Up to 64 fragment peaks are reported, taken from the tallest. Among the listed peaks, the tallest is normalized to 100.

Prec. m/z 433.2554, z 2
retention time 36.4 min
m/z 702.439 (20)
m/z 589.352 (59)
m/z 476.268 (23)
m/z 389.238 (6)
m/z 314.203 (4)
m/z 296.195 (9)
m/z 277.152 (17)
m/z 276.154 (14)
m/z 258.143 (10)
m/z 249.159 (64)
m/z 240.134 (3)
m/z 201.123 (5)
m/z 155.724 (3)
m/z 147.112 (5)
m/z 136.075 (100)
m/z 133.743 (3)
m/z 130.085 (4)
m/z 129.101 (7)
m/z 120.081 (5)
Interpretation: YLISIEK
Assignment confidence: 0.99
Modifications: none
Mass error: +0.7 ppm
Bond coverage: 6 of 6
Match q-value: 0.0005
Protein: dTDP-D-glucose 4,6-dehydratase (rml-4, Q17556)
Protein's organism: Caenorhabditis elegans
Residues whose order the peaks leave open: none
Annotated peaks: 136.075 -> immonium Y, 249.159 -> a2, 589.352 -> y5, 476.268 -> y4, 702.439 -> y6, 277.152 -> b2, 276.154 -> y2, 258.143 -> y2-H2O, 296.195 -> int(LIS-H2O), 129.101 -> y1-H2O, 389.238 -> y3, 147.112 -> y1, 201.123 -> int(IS), 130.085 -> y1-NH3, 314.203 -> int(LIS)

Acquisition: Species: Caenorhabditis elegans. Recorded for this sample: material: embryos; treatment: heat stress (26 °C); extract: GFP-Trap immunoprecipitation. The sample was digested using trypsin. For these measurements the instrument was Orbitrap Exploris 480 and fragmentation was done by HCD.